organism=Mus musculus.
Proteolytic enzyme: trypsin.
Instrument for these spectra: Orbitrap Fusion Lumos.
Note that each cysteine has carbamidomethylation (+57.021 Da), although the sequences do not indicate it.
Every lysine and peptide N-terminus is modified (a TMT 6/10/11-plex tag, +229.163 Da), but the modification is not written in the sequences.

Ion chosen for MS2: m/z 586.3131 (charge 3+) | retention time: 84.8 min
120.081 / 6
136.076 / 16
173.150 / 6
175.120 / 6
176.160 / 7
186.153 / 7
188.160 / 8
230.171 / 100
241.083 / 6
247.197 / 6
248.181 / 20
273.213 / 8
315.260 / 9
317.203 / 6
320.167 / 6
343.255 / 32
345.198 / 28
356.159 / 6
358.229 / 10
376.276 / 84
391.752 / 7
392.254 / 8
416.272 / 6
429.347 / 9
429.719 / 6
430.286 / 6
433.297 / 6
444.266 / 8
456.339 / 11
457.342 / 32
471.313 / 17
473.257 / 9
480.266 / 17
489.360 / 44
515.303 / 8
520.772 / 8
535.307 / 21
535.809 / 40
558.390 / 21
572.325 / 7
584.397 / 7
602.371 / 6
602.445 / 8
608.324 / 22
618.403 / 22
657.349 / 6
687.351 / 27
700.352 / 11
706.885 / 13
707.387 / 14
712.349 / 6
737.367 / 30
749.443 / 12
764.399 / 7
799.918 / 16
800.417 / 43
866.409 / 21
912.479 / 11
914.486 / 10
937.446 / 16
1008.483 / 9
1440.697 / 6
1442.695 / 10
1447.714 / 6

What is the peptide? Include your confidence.
1. SYQEEAAMELK (very high)

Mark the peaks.
mz,ion
230.171,intact tag
376.276,y1
489.360,y2
737.367,b4
608.324,b3
618.403,y3
866.409,b5
480.266,b2
136.076,immonium Y
937.446,b6
749.443,y4
1008.483,b7
317.203,b1
712.349,y10-NH3++